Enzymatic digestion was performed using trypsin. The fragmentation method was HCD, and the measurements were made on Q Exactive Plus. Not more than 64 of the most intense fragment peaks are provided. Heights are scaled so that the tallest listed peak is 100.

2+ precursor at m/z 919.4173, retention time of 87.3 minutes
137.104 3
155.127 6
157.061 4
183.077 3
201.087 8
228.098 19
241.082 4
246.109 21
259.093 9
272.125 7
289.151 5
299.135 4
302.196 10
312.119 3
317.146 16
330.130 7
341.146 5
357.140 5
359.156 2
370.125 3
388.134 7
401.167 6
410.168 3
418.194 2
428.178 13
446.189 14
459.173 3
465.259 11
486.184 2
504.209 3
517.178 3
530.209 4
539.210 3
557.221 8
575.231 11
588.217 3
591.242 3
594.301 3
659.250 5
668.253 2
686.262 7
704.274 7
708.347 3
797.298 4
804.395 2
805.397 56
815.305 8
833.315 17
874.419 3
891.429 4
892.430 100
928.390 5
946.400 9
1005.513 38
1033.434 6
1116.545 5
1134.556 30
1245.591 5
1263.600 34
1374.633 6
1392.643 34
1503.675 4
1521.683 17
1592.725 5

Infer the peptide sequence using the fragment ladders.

The precursor is at m/z 919.4173, its charge is 2+, and its neutral mass is 1836.820 Da.

y series, read from the C-terminus, starting from water plus a proton (19.018):
y1 155.127: +136.109 = K(+8.01)
y2 302.196: +147.069 = F
y3 465.259: +163.063 = Y
y4 594.301: +129.042 = E
y5 708.347: +114.046 = N
y6 805.397: +97.050 = P
y7 892.430: +87.033 = S
y8 1005.513: +113.083 = L/I
y9 1134.556: +129.043 = E
y10 1263.600: +129.044 = E
y11 1392.643: +129.043 = E
y12 1521.683: +129.040 = E
y13 1592.725: +71.042 = A
Difference between MH+ and the last y ion: 245.10 = a gap (could be M + N, in either order)

We read the b series from the N-terminus, starting from a proton (1.007):
b 246.109: +245.102 = a gap (could be M + N, in either order)
b 317.146: +71.037 = A
b 446.189: +129.043 = E
b 575.231: +129.042 = E
b 704.274: +129.043 = E
b 833.315: +129.041 = E
b 946.400: +113.085 = L/I
b 1033.434: +87.034 = S

Result: <gap 245.102>AEEEELSPNEYFK[Label:13C(6)15N(2)], incomplete where a mass is shown. Any L could be I.

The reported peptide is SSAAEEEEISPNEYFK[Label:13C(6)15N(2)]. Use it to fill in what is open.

245.102 = SSA (calculated 245.101)
Total: 1836.815 Da calculated, 1836.820 Da from the precursor.

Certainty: 99%
Fragment matches:
155.13	y1+ +K[Label:13C(6)15N(2)]
302.20	y2+ +F
465.26	y3+ +Y
594.30	y4+ +E
708.35	y5+ +N
805.40	y6+ +P
892.43	y7+ +S
1005.51	y8+ +I
1134.56	y9+ +E
1263.60	y10+ +E
1392.64	y11+ +E
1521.68	y12+ +E
1592.73	y13+ +A
246.11	b3+ +SSA
317.15	b4+ +A
446.19	b5+ +E
575.23	b6+ +E
704.27	b7+ +E
833.32	b8+ +E
946.40	b9+ +I
1033.43	b10+ +S
874.42	y7-H2O+
1116.55	y9-H2O+
1245.59	y10-H2O+
1374.63	y11-H2O+
1503.68	y12-H2O+
157.06	b2-H2O+
228.10	b3-H2O+
299.14	b4-H2O+
428.18	b5-H2O+
557.22	b6-H2O+
686.26	b7-H2O+
815.31	b8-H2O+
928.39	b9-H2O+
289.15	a4+
418.19	a5+
183.08	int. AE-H2O
201.09	int. AE
241.08	int. EE-H2O
259.09	int. EE
272.13	int. AAE
312.12	int. AEE-H2O
330.13	int. AEE
341.15	int. PNE
359.16	int. SAAE
370.13	int. EEE-H2O
388.13	int. EEE
401.17	int. AAEE
459.17	int. AEEE
504.21	int. PNEY
517.18	int. EEEE